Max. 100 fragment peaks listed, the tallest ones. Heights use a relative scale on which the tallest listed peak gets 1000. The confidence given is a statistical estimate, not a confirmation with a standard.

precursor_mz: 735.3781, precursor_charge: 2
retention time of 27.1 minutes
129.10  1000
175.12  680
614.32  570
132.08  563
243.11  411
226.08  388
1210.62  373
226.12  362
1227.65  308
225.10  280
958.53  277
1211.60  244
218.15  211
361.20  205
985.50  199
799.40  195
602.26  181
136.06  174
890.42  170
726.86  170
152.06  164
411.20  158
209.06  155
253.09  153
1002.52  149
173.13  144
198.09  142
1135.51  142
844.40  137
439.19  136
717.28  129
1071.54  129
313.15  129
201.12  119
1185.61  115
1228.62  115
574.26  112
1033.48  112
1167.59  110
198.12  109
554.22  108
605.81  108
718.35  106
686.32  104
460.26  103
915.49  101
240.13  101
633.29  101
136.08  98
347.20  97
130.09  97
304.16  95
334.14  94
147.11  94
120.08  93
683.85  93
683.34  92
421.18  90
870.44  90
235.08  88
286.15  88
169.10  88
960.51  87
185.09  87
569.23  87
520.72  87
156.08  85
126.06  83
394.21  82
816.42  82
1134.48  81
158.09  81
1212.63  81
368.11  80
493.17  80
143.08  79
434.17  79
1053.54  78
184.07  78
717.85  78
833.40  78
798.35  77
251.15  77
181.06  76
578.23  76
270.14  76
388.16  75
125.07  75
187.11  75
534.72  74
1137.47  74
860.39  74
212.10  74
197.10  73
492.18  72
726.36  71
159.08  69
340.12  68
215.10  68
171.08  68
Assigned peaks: y1 (175.12), y10^2 (614.32), b2 (243.11), b2-NH3 (226.08), y10-NH3 (1210.62), y10 (1227.65), b2-H2O (225.10), y8-NH3 (985.50), y6-NH3 (799.40), precursor-NH3^2 (726.86), y8 (1002.52), PQS internal (313.15), y10-NH3^2 (605.81), y5-NH3 (686.32), y3 (460.26), y7 (915.49), y2 (304.16), y2-H2O (286.15), y6 (816.42), y1-NH3 (158.09), precursor-H2O^2 (726.36)
Best candidate: NQPQSVLNERER (prob. 99%)
Modifications: none; Chemical formula: C59H100N22O22; Monoisotopic mass: 1468.7383 Da; Mass error: +2.3 ppm; Explained intensity: 32%; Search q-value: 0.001; Observed mass: 1468.742 Da; Order not fixed by the main ion series: N1-Q2, P3-Q4, L7-E9

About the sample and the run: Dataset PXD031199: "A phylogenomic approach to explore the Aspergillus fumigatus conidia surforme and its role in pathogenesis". Experimental condition: material: conidial surface peptides (trypsin shaving); medium: potato dextrose agar. Protein digestion was performed with trypsin. The instrument in this experiment was Q Exactive HF.